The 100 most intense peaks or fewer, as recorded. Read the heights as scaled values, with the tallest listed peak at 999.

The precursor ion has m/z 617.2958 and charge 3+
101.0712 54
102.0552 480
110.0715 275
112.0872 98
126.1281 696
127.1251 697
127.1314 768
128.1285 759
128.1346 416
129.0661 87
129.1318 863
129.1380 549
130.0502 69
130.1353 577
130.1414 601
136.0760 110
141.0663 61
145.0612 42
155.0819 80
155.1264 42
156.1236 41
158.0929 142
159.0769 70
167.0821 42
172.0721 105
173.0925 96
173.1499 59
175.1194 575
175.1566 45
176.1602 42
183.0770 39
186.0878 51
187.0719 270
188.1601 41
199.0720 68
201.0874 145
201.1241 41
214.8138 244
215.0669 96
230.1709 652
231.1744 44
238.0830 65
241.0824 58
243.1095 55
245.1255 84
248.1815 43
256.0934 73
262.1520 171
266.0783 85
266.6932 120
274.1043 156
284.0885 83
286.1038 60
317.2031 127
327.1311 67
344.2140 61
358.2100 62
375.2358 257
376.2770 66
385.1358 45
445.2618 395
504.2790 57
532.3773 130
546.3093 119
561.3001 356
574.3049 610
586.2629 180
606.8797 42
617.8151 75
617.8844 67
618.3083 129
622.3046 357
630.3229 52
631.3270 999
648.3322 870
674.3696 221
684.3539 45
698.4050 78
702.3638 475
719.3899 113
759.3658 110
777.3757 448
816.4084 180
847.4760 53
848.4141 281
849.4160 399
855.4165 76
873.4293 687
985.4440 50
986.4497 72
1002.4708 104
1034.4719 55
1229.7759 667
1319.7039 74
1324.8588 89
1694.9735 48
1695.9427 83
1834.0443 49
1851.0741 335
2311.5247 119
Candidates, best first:
#1 (tmt)-SQEGANGEAESGELSR: 99%
Modified residues: a TMT 6/10/11-plex tag on the N-terminus
Chemical formula: C70[13C]4H121N22[15N]O32
Error: +0.2 ppm
Share of listed intensity explained: 75%
Bonds covered: 15 of 15
Taxon: Homo sapiens
Annotated peaks:
101.0712  immonium Q
102.0552  immonium E
112.0872  immonium R-NH3
126.1281  reporter ion
127.1251  reporter ion
127.1314  reporter ion
128.1285  reporter ion
128.1346  reporter ion
129.0661  internal GA
129.1318  reporter ion
129.1380  reporter ion
130.1353  reporter ion
130.1414  reporter ion
145.0612  internal SG
158.0929  y1-NH3
159.0769  internal EG-CO
172.0721  internal NG
173.0925  internal EA-CO
175.1194  y1
183.0770  internal EA-H2O
186.0878  internal AN
187.0719  internal EG
201.0874  internal EA
201.1241  internal LS
230.1709  cleaved tag
231.1744  cleaved tag M+1
243.1095  internal GAN
245.1255  y2-NH3
256.0934  internal ESG-H2O
262.1520  y2
274.1043  internal ESG
317.2031  b1
358.2100  y3-NH3
375.2358  y3
445.2618  b2
504.2790  y4
546.3093  a3
561.3001  y5
574.3049  b3
630.3229  y6-H2O
631.3270  b4
648.3322  y6
674.3696  a5
684.3539  b5-H2O
702.3638  b5
759.3658  y7-H2O
777.3757  y7
816.4084  b6
848.4141  y8
855.4165  b7-H2O
873.4293  b7
985.4440  b8-NH3
1002.4708  b8
1034.4719  y10

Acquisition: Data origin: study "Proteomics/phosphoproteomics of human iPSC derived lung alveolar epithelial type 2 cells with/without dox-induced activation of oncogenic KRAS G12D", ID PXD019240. This sample is of Homo sapiens origin. Recorded for this sample: strain: iPSC line with NKX2-1 GFP and SFTPC tdTomato reporters; material: iPSC-derived alveolar epithelial type 2 cells; genotype: doxycycline-inducible KRAS G12D in AAVS1; extract: whole proteome; tmt mix: doxycycline vs vehicle. Proteins were proteolysed with trypsin. MS/MS acquired on Q Exactive HF-X. Peaks come from MaxQuant's processed lists, in which most multiply charged fragments are given as 1+.